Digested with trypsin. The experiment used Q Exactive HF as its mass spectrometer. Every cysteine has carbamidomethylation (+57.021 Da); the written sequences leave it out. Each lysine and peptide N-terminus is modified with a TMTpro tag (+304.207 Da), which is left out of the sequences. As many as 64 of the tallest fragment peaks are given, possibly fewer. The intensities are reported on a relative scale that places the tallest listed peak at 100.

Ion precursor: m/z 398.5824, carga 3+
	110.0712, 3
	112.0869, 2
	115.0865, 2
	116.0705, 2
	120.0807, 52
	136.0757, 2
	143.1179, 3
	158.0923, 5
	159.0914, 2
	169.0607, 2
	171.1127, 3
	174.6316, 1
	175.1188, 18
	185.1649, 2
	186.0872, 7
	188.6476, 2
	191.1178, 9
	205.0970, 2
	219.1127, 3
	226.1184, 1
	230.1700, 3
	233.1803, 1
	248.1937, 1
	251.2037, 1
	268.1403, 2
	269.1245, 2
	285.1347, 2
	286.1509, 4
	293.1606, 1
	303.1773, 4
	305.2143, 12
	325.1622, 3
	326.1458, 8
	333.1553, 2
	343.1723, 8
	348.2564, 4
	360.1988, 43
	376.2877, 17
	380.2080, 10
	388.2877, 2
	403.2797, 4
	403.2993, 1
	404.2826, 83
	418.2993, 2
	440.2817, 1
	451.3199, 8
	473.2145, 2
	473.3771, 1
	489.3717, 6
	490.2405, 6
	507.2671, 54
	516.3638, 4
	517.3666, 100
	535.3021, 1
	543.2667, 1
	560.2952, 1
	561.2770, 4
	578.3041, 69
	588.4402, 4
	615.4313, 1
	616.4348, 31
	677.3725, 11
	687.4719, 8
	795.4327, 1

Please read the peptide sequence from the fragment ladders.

Converting the precursor at m/z 398.5824 (3+) to neutral mass gives 1192.725 Da.

Here is the y series, read from the C-terminus and starting from water plus a proton (19.018):
y1 175.1188: +156.1010 = R
y2 303.1773: +128.0585 = Q
y3 360.1988: +57.0215 = G
y4 507.2671: +147.0683 = F
y5 578.3041: +71.0370 = A
y6 677.3725: +99.0684 = V
Step from the last y ion to MH+: 516.36 = possibly L/I + V, after taking off the terminal +304.21

b series from the N-terminal end, starting value H+ (1.007):
b1 404.2826: +403.2753 = V with the terminal +304.21
b2 517.3666: +113.0840 = L/I
b3 616.4348: +99.0682 = V
b4 687.4719: +71.0371 = A

It matches VLVAFGQR, which is 1192.725 Da by calculation. The mass differences alone cannot distinguish L from I.

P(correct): 0.99
Fragment matches: 112.0869 [R-NH3 immonium]; 120.0807 [F immonium]; 143.1179 [internal-VA-CO]; 158.0923 [y1-NH3+]; 171.1127 [internal-VA]; 175.1188 [y1+]; 186.0872 [internal-GQ]; 191.1178 [internal-AF-CO]; 205.0970 [internal-FG]; 219.1127 [internal-AF]; 286.1509 [y2-NH3+]; 303.1773 [y2+]; 305.2143 [cleaved tag]; 333.1553 [internal-FGQ]; 343.1723 [y3-NH3+]; 360.1988 [y3+]; 376.2877 [a1+]; 404.2826 [b1+]; 489.3717 [a2+]; 490.2405 [y4-NH3+]; 507.2671 [y4+]; 517.3666 [b2+]; 561.2770 [y5-NH3+]; 578.3041 [y5+]; 588.4402 [a3+]; 616.4348 [b3+]; 677.3725 [y6+]; 687.4719 [b4+]